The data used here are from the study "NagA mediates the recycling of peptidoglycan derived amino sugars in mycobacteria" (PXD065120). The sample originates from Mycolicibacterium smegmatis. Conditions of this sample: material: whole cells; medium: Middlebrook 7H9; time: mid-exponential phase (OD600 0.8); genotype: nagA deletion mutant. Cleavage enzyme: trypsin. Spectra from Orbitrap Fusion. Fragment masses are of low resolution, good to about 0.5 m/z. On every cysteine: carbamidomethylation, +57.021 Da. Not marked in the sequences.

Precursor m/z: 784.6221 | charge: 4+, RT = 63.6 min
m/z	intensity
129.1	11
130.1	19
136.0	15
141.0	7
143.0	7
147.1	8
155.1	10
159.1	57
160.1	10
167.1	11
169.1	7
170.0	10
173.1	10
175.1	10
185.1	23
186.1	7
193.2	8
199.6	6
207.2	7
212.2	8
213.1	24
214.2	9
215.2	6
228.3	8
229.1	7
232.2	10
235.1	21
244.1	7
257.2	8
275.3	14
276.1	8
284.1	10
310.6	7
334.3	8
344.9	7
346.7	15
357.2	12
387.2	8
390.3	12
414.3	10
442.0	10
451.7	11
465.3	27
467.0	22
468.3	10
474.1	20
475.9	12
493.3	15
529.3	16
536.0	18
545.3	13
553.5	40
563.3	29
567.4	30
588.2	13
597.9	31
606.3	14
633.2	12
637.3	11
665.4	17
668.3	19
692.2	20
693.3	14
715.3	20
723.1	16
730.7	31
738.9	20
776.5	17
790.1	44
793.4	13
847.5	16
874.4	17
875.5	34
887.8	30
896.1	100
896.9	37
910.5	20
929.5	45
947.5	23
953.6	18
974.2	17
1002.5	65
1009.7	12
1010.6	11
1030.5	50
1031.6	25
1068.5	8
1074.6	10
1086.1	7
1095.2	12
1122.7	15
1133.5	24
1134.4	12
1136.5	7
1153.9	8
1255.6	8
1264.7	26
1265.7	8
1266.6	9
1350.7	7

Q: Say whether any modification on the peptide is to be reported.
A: No reportable modification.

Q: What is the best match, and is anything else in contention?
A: HRGPDEPGTWPDPDAENPHPEVVLGFNR (confidence 99%)

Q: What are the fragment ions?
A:
m/z 159.1: imm. W
m/z 175.1: y1
m/z 346.7: b6^2
m/z 493.3: y4
m/z 545.3: b5-18
m/z 563.3: b5
m/z 567.4: b10^2
m/z 597.9: y16^3
m/z 606.3: y5
m/z 730.7: y19^3
m/z 790.1: y14^2
m/z 847.5: y15^2
m/z 896.1: y16^2
m/z 929.5: b9-18 or y25^3
m/z 947.5: b9
m/z 953.6: y17^2
m/z 1002.5: y18^2
m/z 1030.5: y9
m/z 1031.6: y9+i
m/z 1086.1: y19-18^2
m/z 1095.2: y19^2
m/z 1133.5: b10
m/z 1134.4: b10+i
m/z 1136.5: y20-18^2
m/z 1264.7: y11
m/z 1350.7: b25^2

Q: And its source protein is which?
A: asparagine synthase (glutamine-hydrolyzing) (asnB, A0R058), residues 40 to 67.

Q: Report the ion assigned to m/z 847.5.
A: At m/z 847.5 the ion is y15^2, which denotes the last 15 residues (DAENPHPEVVLGFNR), charge 2+.

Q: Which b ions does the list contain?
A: b5, b6, b9, b10 and b25.